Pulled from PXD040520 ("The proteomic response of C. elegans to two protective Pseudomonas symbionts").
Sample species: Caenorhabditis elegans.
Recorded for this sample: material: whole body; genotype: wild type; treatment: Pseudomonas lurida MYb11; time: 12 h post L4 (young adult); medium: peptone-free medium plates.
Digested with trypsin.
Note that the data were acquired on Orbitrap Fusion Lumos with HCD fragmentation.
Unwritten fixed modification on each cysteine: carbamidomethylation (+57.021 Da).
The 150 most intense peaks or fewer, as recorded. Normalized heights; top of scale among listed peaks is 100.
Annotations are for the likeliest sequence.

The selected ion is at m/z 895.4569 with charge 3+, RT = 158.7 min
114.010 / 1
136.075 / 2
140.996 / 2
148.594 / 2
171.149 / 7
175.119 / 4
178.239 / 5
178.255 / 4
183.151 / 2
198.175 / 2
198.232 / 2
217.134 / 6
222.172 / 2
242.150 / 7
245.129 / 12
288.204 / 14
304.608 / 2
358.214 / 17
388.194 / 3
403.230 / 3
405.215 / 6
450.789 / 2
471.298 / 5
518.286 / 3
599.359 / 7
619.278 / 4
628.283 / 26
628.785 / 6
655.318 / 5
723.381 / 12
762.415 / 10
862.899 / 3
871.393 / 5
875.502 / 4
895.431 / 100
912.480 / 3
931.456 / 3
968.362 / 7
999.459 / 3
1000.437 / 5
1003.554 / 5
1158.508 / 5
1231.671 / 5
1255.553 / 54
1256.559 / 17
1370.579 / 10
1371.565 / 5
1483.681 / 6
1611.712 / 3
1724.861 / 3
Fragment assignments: 136.075 is Imm-Y | 171.149 is a2 | 175.119 is y1 | 217.134 is internal-PF-28 | 242.150 is internal-LQ | 245.129 is internal-PF | 288.204 is y2 | 358.214 is internal-PFL | 403.230 is y3 | 405.215 is internal-LQY | 471.298 is internal-PFLL | 599.359 is internal-PFLLQ | 619.278 is y11-18^2+ | 628.283 is y11^2+ | 628.785 is y11^2+ iso1 | 655.318 is y5 | 762.415 is internal-PFLLQY | 862.899 is y15^2+ | 871.393 is y7 | 999.459 is y17-18^2+ | 1000.437 is y8 | 1158.508 is y10 | 1255.553 is y11 | 1256.559 is y11 iso1 | 1370.579 is y12 | 1483.681 is y13 | 1611.712 is y14
Ranking:
#1 VVPFLLQYLQIDPGTESEHDDLR 0.99
Matched intensity: 59%; Bond coverage: 12 of 22; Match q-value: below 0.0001; Organism: Caenorhabditis elegans; Precursor neutral mass: 2683.349 Da; Residues whose order the peaks leave open: V1-Y8, G14-T15, S17-E18, H19-D20